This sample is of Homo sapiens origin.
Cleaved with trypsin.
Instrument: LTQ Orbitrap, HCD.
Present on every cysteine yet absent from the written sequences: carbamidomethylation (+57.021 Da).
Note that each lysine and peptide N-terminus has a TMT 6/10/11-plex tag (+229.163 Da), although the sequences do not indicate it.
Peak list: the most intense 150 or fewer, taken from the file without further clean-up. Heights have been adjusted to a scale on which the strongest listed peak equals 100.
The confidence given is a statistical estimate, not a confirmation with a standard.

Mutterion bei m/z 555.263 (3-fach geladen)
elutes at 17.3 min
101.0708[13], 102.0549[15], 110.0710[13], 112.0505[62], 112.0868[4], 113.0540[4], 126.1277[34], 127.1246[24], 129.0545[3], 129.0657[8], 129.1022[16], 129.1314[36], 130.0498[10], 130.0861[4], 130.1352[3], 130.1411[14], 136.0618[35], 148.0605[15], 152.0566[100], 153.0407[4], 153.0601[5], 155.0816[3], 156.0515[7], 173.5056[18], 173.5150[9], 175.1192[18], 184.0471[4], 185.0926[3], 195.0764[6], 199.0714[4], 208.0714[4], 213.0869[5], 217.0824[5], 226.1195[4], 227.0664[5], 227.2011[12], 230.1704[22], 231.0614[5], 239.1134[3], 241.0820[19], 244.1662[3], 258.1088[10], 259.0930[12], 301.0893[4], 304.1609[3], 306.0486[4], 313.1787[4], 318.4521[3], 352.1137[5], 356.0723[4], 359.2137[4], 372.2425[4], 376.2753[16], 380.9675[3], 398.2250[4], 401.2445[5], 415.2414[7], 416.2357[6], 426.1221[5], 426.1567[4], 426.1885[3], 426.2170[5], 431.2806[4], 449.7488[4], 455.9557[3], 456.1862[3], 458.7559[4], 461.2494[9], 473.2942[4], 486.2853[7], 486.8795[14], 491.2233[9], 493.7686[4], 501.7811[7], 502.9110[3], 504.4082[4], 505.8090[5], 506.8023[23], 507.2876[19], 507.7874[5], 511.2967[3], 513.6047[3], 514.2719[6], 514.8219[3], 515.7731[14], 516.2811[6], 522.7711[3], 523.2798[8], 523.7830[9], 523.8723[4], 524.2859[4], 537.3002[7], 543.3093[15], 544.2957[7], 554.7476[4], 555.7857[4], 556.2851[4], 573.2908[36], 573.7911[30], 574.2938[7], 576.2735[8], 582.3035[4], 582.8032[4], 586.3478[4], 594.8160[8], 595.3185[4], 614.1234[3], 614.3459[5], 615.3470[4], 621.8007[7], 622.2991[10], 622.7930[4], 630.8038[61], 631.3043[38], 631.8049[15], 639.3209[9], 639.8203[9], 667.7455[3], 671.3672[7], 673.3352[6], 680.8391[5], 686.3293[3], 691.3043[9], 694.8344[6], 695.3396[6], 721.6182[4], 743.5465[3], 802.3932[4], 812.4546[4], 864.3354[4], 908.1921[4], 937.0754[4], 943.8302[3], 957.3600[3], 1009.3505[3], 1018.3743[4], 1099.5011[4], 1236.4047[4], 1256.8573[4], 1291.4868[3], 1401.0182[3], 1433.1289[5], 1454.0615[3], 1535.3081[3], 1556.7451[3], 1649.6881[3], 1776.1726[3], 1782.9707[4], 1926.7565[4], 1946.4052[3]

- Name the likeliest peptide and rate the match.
  SRTPSASNDDQQE
Reliability: firm

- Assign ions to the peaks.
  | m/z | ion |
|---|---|
| 101.07 | immonium Q |
| 102.05 | immonium E |
| 112.09 | immonium R-NH3 |
| 126.13 | tag reporter |
| 127.12 | tag reporter |
| 129.13 | tag reporter |
| 130.05 | y1-H2O+ |
| 130.14 | tag reporter |
| 130.14 | tag reporter |
| 148.06 | y1+ |
| 230.17 | intact tag |
| 258.11 | y2-H2O+ |
| 259.09 | y2-NH3+ |
| 415.24 | b6++ |
| 449.75 | b7-H2O++ |
| 458.76 | b7++ |
| 515.77 | b8++ |
| 573.29 | b9++ |
| 573.79 | b9++ iso1 |
| 574.29 | b9++ iso2 |
| 621.80 | b10-H2O++ |
| 622.30 | b10-H2O++ iso1 |
| 630.80 | b10++ |
| 631.30 | b10++ iso1 |
| 631.80 | b10++ iso2 |
| 694.83 | b11++ |
| 695.34 | b11++ iso1 |

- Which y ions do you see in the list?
  y1.

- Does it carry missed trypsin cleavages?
  The number of missed sites is 1: after R2.

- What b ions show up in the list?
  b6, b7, b8, b9, b10 and b11.

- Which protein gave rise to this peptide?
  Small glutamine-rich tetratricopeptide repeat-containing protein alpha (SGTA, O43765), residues 301 to 313.